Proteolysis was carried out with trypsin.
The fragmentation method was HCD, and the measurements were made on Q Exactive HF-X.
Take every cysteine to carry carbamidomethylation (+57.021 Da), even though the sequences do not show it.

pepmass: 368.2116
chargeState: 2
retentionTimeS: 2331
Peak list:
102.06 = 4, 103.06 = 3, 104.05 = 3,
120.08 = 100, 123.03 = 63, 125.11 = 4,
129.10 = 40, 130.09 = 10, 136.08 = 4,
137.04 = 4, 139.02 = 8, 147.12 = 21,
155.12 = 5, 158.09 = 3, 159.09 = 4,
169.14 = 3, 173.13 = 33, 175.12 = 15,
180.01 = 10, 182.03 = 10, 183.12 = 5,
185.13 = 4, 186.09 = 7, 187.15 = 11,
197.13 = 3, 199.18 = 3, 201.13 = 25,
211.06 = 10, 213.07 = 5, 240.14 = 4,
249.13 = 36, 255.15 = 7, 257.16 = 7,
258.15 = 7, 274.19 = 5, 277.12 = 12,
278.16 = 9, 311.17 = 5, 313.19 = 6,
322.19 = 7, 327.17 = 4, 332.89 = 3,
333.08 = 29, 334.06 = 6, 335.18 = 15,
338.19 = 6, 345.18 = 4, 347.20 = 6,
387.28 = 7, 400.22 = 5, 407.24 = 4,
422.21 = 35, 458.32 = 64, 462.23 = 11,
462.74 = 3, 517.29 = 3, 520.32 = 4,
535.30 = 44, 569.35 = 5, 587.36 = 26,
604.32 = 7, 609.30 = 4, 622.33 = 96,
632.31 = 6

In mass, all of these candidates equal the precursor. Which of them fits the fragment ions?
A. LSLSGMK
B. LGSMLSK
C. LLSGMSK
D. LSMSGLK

A, i.e. LSLSGMK.

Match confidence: almost certain
Annotation: {"imm. M": 104.05, "y1-H2O": 129.10, "y1-NH3": 130.09, "y1": 147.12, "a2": 173.13, "b2-H2O": 183.12, "b2": 201.13, "int LSG-H2O": 240.14, "int LSG": 258.15, "y2": 278.16, "y3": 335.18, "int SLSG": 345.18, "y4": 422.21, "y5-H2O": 517.29, "y5": 535.30, "y6-H2O": 604.32, "y6": 622.33}